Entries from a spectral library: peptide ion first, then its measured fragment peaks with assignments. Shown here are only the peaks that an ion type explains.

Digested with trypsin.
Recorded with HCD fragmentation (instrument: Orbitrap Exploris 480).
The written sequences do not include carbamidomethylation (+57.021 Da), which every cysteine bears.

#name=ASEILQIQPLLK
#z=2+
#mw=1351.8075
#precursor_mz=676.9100
[101.071, 11] = imm(Q); [102.055, 24] = imm(E); [129.102, 15] = y1-H2O; [130.087, 7] = y1-NH3; [131.082, 9] = a2; [141.066, 23] = b2-H2O;
[147.113, 22] = y1; [159.077, 20] = b2; [183.150, 6] = internal PL-CO; [199.071, 7] = internal SE-H2O; [199.181, 7] = internal IL-CO; [211.144, 6] = internal PL;
[215.139, 13] = internal EI-CO; [217.082, 9] = internal SE; [227.176, 8] = internal IL; [242.150, 15] = internal LQ; [243.133, 10] = internal EI; [260.197, 11] = y2;
[270.108, 74] = b3-H2O; [288.119, 72] = b3; [330.165, 15] = internal SEI; [373.208, 21] = a4; [383.194, 7] = b4-H2O; [401.202, 43] = b4;
[470.334, 86] = y4; [486.291, 8] = a5; [514.286, 14] = b5; [581.367, 22] = y5-NH3; [598.392, 23] = y5; [642.351, 10] = b6;
[711.478, 57] = y6; [755.427, 6] = b7; [822.507, 24] = y7-NH3; [839.535, 81] = y7; [935.588, 6] = y8-NH3; [952.619, 100] = y8;
[1065.705, 24] = y9
Conf.: almost certain

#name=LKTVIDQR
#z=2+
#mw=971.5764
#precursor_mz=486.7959
[175.119, 17] = y1; [242.186, 25] = b2; [303.178, 42] = y2; [343.232, 5] = b3; [357.202, 21] = y6-H2O++; [418.204, 4] = y3;
[421.249, 4] = y7-H2O++; [430.255, 12] = y7++; [531.290, 10] = y4; [630.358, 23] = y5; [670.411, 4] = b6; [713.395, 61] = y6-H2O;
[731.405, 100] = y6
Conf.: almost certain

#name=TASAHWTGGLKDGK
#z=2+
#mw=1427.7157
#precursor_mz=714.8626
[110.071, 45] = imm(H); [129.103, 60] = y1-H2O; [145.098, 13] = a2; [147.113, 18] = y1; [173.093, 25] = b2; [186.124, 10] = y2-H2O;
[204.135, 55] = y2; [242.115, 13] = b3-H2O; [260.122, 13] = b3; [296.136, 14] = internal SAH; [313.151, 14] = b4-H2O; [319.161, 53] = y3;
[440.226, 43] = a5; [447.257, 22] = y4; [468.221, 58] = b5; [549.788, 24] = y10++; [613.303, 18] = b12++; [626.307, 17] = a6;
[628.826, 13] = y12++; [629.326, 19] = y12++ M+1; [636.284, 20] = b6-H2O; [654.299, 34] = b6; [674.390, 22] = y7; [705.868, 44] = precursor-H2O++;
[755.353, 16] = b7; [775.431, 76] = y8; [869.391, 12] = b9; [943.510, 13] = y9-H2O; [961.508, 100] = y9; [982.484, 17] = b10;
[1098.561, 39] = y10; [1225.605, 31] = b12
Conf.: almost certain